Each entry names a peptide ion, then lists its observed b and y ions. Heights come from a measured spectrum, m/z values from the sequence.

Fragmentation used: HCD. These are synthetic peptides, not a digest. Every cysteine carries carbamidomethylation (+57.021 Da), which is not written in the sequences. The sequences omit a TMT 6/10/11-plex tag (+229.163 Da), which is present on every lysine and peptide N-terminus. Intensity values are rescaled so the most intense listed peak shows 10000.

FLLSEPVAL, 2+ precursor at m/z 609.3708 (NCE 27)
1086.640:500 b(8)+
1015.603:3000 b(7)+
916.534:200 b(6)+
819.481:10000 b(5)+
690.439:700 b(4)+
603.407:1100 b(3)+
490.323:300 b(2)+
399.260:1899 y(4)+
302.207:100 y(3)+
203.139:3201 y(2)+
132.102:800 y(1)+

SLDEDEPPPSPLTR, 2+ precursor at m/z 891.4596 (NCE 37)
1465.717:300 y(13)+
1352.633:500 y(12)+
1296.616:200 b(10)+
1237.606:1100 y(11)+
1112.531:100 b(8)+
1108.563:400 y(10)+
1015.478:800 b(7)+
993.536:2100 y(9)+
918.425:4700 b(6)+
864.494:10000 y(8)+
789.383:6401 b(5)+
767.441:1300 y(7)+
674.356:1100 b(4)+
670.388:800 y(6)+
573.336:200 y(5)+
545.313:3999 b(3)+
486.303:1100 y(4)+
430.286:1000 b(2)+
317.202:2200 b(1)+
276.167:300 y(2)+
175.119:1600 y(1)+

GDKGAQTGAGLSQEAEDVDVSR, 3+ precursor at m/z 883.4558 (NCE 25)
1404.660:1700 y(13)+
1347.639:1000 y(12)+
1237.624:1300 b(21)++
1234.555:5400 y(11)+
1194.108:1899 b(20)++
1147.523:1700 y(10)+
1144.574:7300 b(19)++
1124.074:3201 y(20)++
1087.061:1899 b(18)++
1037.526:6299 b(17)++
1019.464:2800 y(9)+
980.013:2400 b(16)++
915.492:2000 b(15)++
890.421:2900 y(8)+
879.973:5601 b(14)++
815.452:3601 b(13)++
751.422:4199 b(12)++
707.906:10000 b(11)++
690.342:1801 y(6)+
651.364:3000 b(10)++
622.854:5000 b(9)++
587.335:1700 b(8)++
575.315:3501 y(5)+
558.824:1801 b(7)++
508.300:2500 b(6)++
476.246:900 y(4)+
402.219:1801 b(2)+
361.219:5098 y(3)+
262.151:1100 y(2)+
175.119:1000 y(1)+

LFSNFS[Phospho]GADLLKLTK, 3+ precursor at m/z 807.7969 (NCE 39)
1416.919:300 y(9)+
1288.860:300 y(7)+
1248.550:200 b(9)+
1173.833:200 y(6)+
1060.749:400 y(5)+
947.665:1100 y(4)+
838.466:200 b(5)+
792.462:500 y(10)++
708.963:800 y(9)++
691.398:400 b(4)+
680.452:300 y(8)++
644.934:500 y(7)++
590.407:2800 y(3)+
587.420:5801 y(6)++
577.355:400 b(3)+
530.878:1200 y(5)++
490.323:2100 b(2)+
477.323:3101 y(2)+
474.336:1500 y(4)++
376.276:3601 y(1)+
343.254:10000 b(1)+

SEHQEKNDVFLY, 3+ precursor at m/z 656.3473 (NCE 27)
1127.630:238 y(7)+
893.480:2381 b(11)++
836.938:10000 b(10)++
763.404:7860 b(9)++
713.870:5953 b(8)++
599.335:953 b(6)++
583.304:1667 b(3)+
446.245:476 b(2)+
442.234:476 y(3)+
420.706:953 b(5)++
356.185:714 b(4)++
295.165:1906 y(2)+
182.081:953 y(1)+

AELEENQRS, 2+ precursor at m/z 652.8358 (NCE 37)
1043.521:1801 b(7)+
1004.464:2700 y(8)+
915.462:3701 b(6)+
875.422:3701 y(7)+
801.419:7202 b(5)+
762.338:1801 y(6)+
672.377:10000 b(4)+
633.295:4099 y(5)+
600.315:7100 b(8)++
543.334:6299 b(3)+
504.252:4900 y(4)+
430.250:7500 b(2)+
390.210:1200 y(3)+
301.207:3899 b(1)+
262.151:1300 y(2)+